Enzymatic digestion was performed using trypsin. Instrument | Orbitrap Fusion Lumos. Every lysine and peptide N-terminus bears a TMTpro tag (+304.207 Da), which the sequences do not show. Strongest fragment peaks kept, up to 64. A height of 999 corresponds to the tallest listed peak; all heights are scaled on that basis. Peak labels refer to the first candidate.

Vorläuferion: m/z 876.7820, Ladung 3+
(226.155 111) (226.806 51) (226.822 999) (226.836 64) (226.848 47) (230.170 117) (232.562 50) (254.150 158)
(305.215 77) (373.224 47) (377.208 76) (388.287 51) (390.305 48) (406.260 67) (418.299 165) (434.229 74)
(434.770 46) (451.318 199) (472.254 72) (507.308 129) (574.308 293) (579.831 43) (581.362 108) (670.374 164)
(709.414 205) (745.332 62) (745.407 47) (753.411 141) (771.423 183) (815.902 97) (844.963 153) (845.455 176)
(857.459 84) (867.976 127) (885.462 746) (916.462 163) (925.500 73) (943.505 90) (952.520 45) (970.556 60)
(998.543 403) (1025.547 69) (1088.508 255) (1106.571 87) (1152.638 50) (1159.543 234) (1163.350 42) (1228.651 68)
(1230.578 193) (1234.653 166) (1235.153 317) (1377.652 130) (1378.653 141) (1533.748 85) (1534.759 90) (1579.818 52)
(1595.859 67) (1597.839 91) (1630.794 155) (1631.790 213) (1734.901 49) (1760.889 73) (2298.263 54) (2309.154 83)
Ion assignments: b5 = 885.46, b6 = 998.54, y4 = 574.31, y9 = 1088.51, y10 = 1159.54, y15 isotope = 1631.79, y11 = 1230.58, b4 = 771.42, b9-NH3 = 1234.65, b3 = 670.37, y7 = 916.46, int. PGV = 254.15, y15 = 1630.79, y12 isotope = 1378.65, b4-H2O = 753.41, y12 = 1377.65, b2 = 507.31, y15^2+ = 815.90, b13 = 1597.84, y14 isotope = 1534.76, y14 = 1533.75, tag ion = 305.22, int. PGVFA = 472.25, b1 = 406.26, a6 = 970.56, b13-H2O = 1579.82
ID: TTYTNIPGVFAAGDVQDHVYR [high]
Calculated monoisotopic mass: 2627.3305 Da | Error: -2.4 ppm | Bonds covered: 14 of 20 | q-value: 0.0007 | Organism: Bdellovibrio bacteriovorus | Measured neutral mass: 2627.324 Da | Peptide ends: one end was not made by the enzyme | Stretches of unproven order: G8-V9, V15-D17, H18-R21